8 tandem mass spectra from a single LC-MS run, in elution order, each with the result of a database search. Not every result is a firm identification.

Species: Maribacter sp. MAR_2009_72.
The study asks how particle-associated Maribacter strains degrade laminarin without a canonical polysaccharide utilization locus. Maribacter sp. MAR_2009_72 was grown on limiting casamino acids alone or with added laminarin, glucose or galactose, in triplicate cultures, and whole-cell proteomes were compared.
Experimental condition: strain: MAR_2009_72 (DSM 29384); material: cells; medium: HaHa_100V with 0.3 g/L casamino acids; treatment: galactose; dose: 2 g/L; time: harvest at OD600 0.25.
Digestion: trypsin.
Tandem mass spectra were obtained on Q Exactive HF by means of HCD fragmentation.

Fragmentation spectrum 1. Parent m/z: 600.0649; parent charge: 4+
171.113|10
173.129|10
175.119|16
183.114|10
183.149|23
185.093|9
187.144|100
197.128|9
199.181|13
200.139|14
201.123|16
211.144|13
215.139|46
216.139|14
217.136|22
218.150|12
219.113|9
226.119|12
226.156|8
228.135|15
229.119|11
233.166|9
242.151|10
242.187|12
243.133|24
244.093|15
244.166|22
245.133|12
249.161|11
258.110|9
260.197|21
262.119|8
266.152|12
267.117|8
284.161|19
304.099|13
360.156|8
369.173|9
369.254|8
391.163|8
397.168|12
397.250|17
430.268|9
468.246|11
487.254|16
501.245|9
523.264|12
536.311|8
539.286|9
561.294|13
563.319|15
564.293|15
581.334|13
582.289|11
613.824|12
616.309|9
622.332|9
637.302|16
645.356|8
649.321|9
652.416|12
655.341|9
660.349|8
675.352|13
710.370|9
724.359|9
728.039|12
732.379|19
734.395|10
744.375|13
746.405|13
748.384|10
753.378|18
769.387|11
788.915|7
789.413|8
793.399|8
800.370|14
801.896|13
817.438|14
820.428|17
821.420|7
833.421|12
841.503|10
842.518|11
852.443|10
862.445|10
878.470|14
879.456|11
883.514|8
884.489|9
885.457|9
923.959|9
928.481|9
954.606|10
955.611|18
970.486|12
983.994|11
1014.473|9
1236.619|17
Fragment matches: a2 = 187.14, b2-H2O = 197.13, b2 = 215.14, y2-H2O = 242.19, y2 = 260.20, b3-H2O = 284.16, int. DQF = 391.16, b4 = 430.27, y4 = 536.31, y9 2+ = 561.29, b6-H2O = 655.34, y11 2+ = 675.35, y18 3+ = 728.04, y12 2+ = 732.38, y6-NH3 = 746.41, y13 2+ = 788.92, y13 2+ 13C = 789.41, b7 = 820.43, y14 2+ = 862.45, y7 = 878.47, y16 2+ = 983.99, y10 = 1236.62
Sequences that fit: {"TLSKDQFLNLN(+0.98)DKDLNEFLK as its M+1 isotope": "65%", "something else": "35%"}

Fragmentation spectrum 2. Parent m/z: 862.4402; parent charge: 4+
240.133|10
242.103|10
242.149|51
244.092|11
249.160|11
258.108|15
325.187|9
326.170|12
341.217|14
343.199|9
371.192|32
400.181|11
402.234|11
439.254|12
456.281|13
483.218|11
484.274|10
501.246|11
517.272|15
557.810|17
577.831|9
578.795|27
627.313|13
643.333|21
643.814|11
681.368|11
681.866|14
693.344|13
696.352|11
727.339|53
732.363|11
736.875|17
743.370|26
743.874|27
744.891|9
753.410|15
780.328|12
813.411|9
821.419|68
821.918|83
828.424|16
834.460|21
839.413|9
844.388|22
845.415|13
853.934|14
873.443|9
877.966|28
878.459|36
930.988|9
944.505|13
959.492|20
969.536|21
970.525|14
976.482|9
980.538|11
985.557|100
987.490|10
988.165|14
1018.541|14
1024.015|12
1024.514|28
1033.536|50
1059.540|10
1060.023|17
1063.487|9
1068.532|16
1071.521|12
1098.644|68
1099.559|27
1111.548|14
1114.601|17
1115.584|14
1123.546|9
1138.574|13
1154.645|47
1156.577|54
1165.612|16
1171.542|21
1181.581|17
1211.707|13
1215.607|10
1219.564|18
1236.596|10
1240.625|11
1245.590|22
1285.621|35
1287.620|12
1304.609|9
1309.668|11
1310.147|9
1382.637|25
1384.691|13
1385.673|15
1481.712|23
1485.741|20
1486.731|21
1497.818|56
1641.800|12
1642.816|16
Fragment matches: b3 = 242.15, int. GAE = 258.11, a4 = 343.20, b4 = 371.19, a5 = 456.28, b5 = 484.27, y3 = 501.25, y9 2+ = 578.80, b7-H2O = 696.35, y5 = 727.34, y12 2+ = 743.37, y12 2+ 13C = 743.87, y14 2+ = 821.42, y14 2+ 13C = 821.92, b15 2+ = 845.42, y15 2+ = 877.97, y16 2+ = 959.49, y25 3+ = 987.49, y17 2+ = 1024.02, y17 2+ 13C = 1024.51, y18 2+ = 1059.54, y8 = 1099.56, y19 2+ = 1123.55, y9-H2O = 1138.57, y9 = 1156.58, y21-NH3 2+ = 1236.60, y10 = 1285.62, b12-NH3 = 1309.67, y11 = 1384.69, y12 = 1485.74, y14 = 1641.80, y14 13C = 1642.82
Sequences that fit: {"LGAELTELKQDQAEYIGVTVEGPFKPEYYR as its M+3 isotope": "80%", "LGAELTELKQDQ(+0.98)AEYIGVTVEGPFKPEYYR as its M+2 isotope": "10%", "LGAELTELKQ(+0.98)DQAEYIGVTVEGPFKPEYYR as its M+2 isotope": "5%"}
A deamidated peptide is hard to tell from a heavier isotope of the unmodified one.

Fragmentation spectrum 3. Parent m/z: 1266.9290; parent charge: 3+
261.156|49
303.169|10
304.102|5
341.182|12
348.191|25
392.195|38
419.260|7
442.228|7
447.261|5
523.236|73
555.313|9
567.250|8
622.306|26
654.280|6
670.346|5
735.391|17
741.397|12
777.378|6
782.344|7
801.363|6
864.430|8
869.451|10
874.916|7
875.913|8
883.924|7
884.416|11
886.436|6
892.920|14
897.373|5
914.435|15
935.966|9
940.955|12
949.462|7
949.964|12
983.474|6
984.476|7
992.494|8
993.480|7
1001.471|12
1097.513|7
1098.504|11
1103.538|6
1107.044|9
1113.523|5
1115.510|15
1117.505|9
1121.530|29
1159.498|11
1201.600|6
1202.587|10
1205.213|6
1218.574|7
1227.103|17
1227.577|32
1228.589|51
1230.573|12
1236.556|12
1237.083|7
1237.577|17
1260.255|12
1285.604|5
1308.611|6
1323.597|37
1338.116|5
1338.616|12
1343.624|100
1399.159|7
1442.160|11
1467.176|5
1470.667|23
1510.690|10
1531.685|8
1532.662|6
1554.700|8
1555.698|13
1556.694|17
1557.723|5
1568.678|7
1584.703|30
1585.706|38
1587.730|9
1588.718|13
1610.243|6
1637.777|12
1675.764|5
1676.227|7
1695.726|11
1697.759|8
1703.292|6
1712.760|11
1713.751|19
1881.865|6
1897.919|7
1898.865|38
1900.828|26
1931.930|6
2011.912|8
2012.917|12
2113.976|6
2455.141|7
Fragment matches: y3 = 261.16, int. PDK = 341.18, b3 = 348.19, y4 = 392.20, int. PDKT = 442.23, b4 = 447.26, y5 = 523.24, int. PDKTI = 555.31, y6 = 622.31, y7 = 735.39, int. PDKTIW = 741.40, b7 = 777.38, y8 = 864.43, b16-H2O 2+ = 883.92, b16-NH3 2+ = 884.42, a8 = 886.44, b16 2+ = 892.92, b8 = 914.44, b17-NH3 2+ = 940.96, b17 2+ = 949.46, b17 2+ 13C = 949.96, b9-H2O = 983.47, b9-H2O 13C = 984.48, y9 = 992.49, b9 = 1001.47, b10-H2O = 1097.51, b10-NH3 = 1098.50, y10-H2O = 1103.54, b19 2+ = 1107.04, b10 = 1115.51, y10 = 1121.53, y21-H2O 2+ = 1218.57, y21 2+ = 1227.58, b11 = 1228.59, y11 = 1236.56, b21 2+ = 1237.58, precursor-H2O 3+ = 1260.26, y12 = 1323.60, b23 2+ = 1338.62, b12 = 1343.62, y25 2+ = 1442.16, b25 2+ = 1467.18, y13 = 1470.67, y26 2+ = 1510.69, b26 2+ = 1531.69, b14 = 1555.70, b14 13C = 1556.69, y14 = 1584.70, y14 13C = 1585.71, b28 2+ = 1637.78, y29 2+ = 1675.76, y15-H2O = 1695.73, b29 2+ = 1703.29, y15 = 1713.75, b17 = 1897.92, y17 = 2012.92, y18 = 2113.98
Sequences that fit: {"IAYVDQSHSNIDPDKTIWQ(+0.98)NFSDEQELVMMGGK as its M+2 isotope": "75%", "IAYVDQSHSNIDPDKTIWQN(+0.98)FSDEQELVMMGGK as its M+2 isotope": "15%"}

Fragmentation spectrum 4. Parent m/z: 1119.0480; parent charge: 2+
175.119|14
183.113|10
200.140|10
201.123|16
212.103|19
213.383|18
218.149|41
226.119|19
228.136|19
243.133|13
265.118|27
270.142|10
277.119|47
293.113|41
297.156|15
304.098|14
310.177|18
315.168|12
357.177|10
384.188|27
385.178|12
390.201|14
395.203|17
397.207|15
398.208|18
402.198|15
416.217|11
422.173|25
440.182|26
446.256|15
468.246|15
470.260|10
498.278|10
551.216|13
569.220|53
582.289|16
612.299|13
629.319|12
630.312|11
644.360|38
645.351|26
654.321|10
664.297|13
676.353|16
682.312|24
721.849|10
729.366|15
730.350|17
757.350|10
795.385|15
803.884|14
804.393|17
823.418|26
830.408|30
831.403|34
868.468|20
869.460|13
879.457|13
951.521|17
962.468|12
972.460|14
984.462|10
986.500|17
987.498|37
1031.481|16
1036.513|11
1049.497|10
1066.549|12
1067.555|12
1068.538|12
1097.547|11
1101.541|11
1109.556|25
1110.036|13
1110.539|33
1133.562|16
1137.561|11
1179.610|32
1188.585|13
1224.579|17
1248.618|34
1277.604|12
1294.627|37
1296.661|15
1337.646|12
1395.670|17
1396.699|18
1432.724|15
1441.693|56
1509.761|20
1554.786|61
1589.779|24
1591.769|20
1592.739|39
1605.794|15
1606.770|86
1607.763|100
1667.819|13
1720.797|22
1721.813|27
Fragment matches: y2-H2O = 200.14, y2-NH3 = 201.12, y2 = 218.15, a2 = 265.12, b2 = 293.11, y3-H2O = 315.17, int. FEI = 390.20, b3-H2O = 422.17, b3 = 440.18, y4 = 446.26, b4-H2O = 551.22, b4 = 569.22, b5-H2O = 664.30, y6 = 676.35, b5 = 682.31, b6 = 795.39, y7 = 823.42, b13 2+ = 831.40, y8 = 951.52, precursor-H2O 2+ = 1109.56, precursor-NH3 2+ = 1110.04, precursor-NH3 2+ 13C = 1110.54, y10 = 1179.61, y11-NH3 = 1277.60, y11 = 1294.63, b11-H2O = 1395.67, y12 = 1441.69, y13 = 1554.79
Sequences that fit: {"EYFEILFDNNKFTELDAK as its M+1 isotope": "99%"}
Calculated mass: 2235.0736 Da
Bond coverage: 13 of 17
Residues whose order the peaks leave open: E1-Y2, L15-D16, A17-K18

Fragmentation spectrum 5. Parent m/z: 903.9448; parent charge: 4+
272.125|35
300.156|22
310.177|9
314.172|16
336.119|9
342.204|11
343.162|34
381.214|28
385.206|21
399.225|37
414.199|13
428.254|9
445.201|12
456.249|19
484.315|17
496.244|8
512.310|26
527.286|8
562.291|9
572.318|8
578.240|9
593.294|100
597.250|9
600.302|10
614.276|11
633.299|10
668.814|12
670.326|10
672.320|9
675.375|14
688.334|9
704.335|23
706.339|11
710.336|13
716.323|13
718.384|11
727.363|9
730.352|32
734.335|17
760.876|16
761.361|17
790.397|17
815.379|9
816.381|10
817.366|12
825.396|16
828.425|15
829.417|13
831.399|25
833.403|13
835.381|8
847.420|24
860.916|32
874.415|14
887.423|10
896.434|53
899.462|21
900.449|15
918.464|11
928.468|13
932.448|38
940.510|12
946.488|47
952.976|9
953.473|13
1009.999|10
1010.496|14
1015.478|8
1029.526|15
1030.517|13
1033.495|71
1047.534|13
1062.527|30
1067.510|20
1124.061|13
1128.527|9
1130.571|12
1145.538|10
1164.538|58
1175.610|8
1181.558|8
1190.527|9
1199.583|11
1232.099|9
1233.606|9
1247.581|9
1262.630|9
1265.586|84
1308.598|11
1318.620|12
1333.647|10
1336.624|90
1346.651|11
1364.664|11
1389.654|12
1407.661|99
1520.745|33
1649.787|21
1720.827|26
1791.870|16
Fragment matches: int. DGV = 272.13, int. IEG = 300.16, int. AEI = 314.17, int. YDG = 336.12, b3 = 342.20, int. LDN = 343.16, y3 = 381.21, b4 = 399.23, int. DNLA = 414.20, int. LDNL = 456.25, a5 = 484.32, y4 = 496.24, b5 = 512.31, y5 = 593.29, y11 2+ = 633.30, y12 2+ = 668.81, b6 = 675.38, y13 2+ = 704.34, y6 = 730.35, y14 2+ = 760.88, b7 = 790.40, y15 2+ = 825.40, b8-H2O = 829.42, y7 = 831.40, b8 = 847.42, y16 2+ = 860.92, y17-H2O 2+ = 887.42, y17 2+ = 896.43, y8 = 932.45, b9 = 946.49, y18 2+ = 952.98, y18 2+ 13C = 953.47, y19 2+ = 1010.00, y19 2+ 13C = 1010.50, y9-H2O = 1015.48, b10-H2O = 1029.53, y9 = 1033.50, b10 = 1047.53, y20 2+ = 1067.51, y21 2+ = 1124.06, b11-H2O = 1130.57, y10 = 1164.54, y23 2+ = 1232.10, y11-H2O = 1247.58, y11 = 1265.59, y12-H2O = 1318.62, y12 = 1336.62, b13-H2O = 1346.65, b13 = 1364.66, y13-H2O = 1389.65, y13 = 1407.66, y14 = 1520.75, y15 = 1649.79, y16 = 1720.83, y17 = 1791.87
Sequences that fit: {"VIEGLYDGVTTSELDNLAAEIAATMTTTHPDYAK as its M+2 isotope": "99%"}
Calculated mass: 3609.7396 Da
Bond coverage: 28 of 33
Residues whose order the peaks leave open: V1-E3, S12-E13, Y32-K34

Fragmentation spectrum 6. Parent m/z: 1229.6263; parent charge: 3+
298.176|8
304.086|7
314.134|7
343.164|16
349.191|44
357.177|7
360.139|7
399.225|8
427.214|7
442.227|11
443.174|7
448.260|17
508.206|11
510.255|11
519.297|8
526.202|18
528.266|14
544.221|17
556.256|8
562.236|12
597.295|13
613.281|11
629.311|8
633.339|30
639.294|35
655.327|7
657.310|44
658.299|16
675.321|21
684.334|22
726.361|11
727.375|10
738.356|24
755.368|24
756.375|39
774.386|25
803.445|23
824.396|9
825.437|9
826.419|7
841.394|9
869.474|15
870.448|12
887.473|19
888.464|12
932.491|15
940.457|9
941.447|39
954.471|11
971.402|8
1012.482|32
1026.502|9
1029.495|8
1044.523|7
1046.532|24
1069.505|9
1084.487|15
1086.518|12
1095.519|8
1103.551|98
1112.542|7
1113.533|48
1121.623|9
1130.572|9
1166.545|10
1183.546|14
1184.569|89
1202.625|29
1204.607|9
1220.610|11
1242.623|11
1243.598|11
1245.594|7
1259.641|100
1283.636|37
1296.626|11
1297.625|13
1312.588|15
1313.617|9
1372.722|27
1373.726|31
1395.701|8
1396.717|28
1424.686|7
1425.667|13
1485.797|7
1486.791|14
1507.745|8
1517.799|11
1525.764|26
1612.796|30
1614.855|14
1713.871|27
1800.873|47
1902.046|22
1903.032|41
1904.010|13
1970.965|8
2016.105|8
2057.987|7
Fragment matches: int. PVT = 298.18, y3 = 349.19, int. INE = 357.18, b3 = 360.14, int. EGIV = 399.23, b4-H2O = 443.17, y4 = 448.26, y5 = 519.30, b5-H2O = 544.22, b5 = 562.24, int. PVTEEG = 613.28, y6 = 633.34, b6-H2O = 657.31, b6 = 675.32, b7-H2O = 756.38, b7 = 774.39, y8 = 803.45, b8-H2O = 869.47, b8 = 887.47, y9 = 932.49, y10-NH3 = 1029.50, y10 = 1046.53, y11-NH3 = 1086.52, y11 = 1103.55, b10-H2O = 1112.54, b10-NH3 = 1113.53, b10 = 1130.57, y12 = 1202.63, y13-NH3 = 1242.62, b11 = 1245.59, y13 = 1259.64, y14 = 1372.72, y14 13C = 1373.73, b13-NH3 = 1424.69, y15 = 1485.80, y15 13C = 1486.79, y16 = 1614.86, b18 = 1970.97
Sequences that fit: {"ETETTIVINEDPVTEEGIVEILGVGNEGINAVMAK as its M+3 isotope": "99%"}
Calculated mass: 3682.8499 Da
Bond coverage: 21 of 34
Residues whose order the peaks leave open: E1-E3, N9-E10, P12-I18, G28-I29, M33-K35

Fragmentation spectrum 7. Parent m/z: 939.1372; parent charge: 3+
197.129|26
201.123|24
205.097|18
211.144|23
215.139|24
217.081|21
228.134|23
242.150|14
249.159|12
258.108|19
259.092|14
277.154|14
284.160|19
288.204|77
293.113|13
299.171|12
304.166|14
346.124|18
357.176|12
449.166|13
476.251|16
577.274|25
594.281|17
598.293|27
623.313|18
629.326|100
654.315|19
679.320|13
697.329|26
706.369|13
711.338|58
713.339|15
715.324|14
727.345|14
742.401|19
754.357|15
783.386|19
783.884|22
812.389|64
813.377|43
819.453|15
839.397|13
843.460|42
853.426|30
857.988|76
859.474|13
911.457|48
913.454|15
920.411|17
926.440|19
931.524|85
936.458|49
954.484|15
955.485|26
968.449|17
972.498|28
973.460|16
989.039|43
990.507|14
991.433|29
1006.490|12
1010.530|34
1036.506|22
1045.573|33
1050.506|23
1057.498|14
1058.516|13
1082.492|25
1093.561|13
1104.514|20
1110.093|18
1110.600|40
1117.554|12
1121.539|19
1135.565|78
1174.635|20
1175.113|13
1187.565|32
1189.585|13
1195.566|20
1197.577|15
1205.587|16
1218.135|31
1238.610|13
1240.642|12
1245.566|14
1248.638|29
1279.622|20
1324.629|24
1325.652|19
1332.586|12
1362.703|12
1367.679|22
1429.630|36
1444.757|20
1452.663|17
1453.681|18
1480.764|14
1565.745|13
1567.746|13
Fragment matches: y2 = 288.20, int. NLE = 357.18, b11 2+ = 598.29, y5 = 629.33, b6-H2O = 679.32, b6 = 697.33, y6 = 742.40, b7 = 754.36, b14 2+ = 783.39, b14 2+ 13C = 783.88, y7 = 843.46, b8 = 853.43, y8-H2O = 954.48, y8-NH3 = 955.49, b9 = 968.45, y8 = 972.50, b18 2+ = 1036.51, b10 = 1082.49, y9-H2O = 1117.55, y9 = 1135.57, b11 = 1195.57, b21-NH3 2+ = 1197.58, y10 = 1248.64, b12 = 1324.63, b13 = 1452.66, b14 = 1565.75
Sequences that fit: {"HMLDTVGVDNLEQLIYETIPEDIR as its M+2 isotope": "95%"}
Calculated mass: 2812.3953 Da
Bond coverage: 15 of 23
Residues whose order the peaks leave open: H1-V6, P20-D22, I23-R24

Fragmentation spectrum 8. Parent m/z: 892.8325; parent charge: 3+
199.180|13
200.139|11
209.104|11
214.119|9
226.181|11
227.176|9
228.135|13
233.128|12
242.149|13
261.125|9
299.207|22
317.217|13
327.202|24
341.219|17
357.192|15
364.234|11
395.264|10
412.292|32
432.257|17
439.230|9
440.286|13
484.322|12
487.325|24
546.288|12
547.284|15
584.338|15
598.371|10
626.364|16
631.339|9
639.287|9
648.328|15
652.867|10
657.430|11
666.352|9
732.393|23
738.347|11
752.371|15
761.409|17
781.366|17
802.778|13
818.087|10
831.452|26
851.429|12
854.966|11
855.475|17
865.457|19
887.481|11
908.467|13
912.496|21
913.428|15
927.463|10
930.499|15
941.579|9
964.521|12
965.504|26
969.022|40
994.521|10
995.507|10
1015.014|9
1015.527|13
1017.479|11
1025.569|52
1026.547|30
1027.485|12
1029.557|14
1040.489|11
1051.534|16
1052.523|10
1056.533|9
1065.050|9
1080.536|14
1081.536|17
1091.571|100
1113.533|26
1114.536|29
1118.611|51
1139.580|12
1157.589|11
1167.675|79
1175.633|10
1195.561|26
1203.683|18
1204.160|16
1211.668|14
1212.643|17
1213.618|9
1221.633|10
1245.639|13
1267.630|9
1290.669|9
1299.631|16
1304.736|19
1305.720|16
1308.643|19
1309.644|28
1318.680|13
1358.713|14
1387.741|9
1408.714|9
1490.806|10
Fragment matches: int. GVG = 214.12, int. AVG = 228.14, y3-H2O = 299.21, y3 = 317.22, b4 = 327.20, int. IAVG = 341.22, int. GLW = 357.19, y4-H2O = 412.29, b5 = 440.29, y5 = 487.33, y12 2+ = 584.34, a6 = 598.37, b6 = 626.36, y13 2+ = 652.87, y7 = 657.43, y22 3+ = 802.78, y16 2+ = 854.97, y16 2+ 13C = 855.48, b16-H2O 2+ = 887.48, y17 2+ = 912.50, y10 = 941.58, y18 2+ = 969.02, y19 2+ = 1025.57, y20 2+ = 1118.61, y12 = 1167.68, y13 = 1304.74, b13-H2O = 1490.81
Sequences that fit: {"LGVGLWLLDFEKHPEGNIAVGLGLK as its M+1 isotope": "99%"}
Calculated mass: 2674.4847 Da
Bond coverage: 13 of 24
Residues whose order the peaks leave open: L1-V3, F10-K12, P14-E15, G16-I18, A19-V20, G21-L22, G23-K25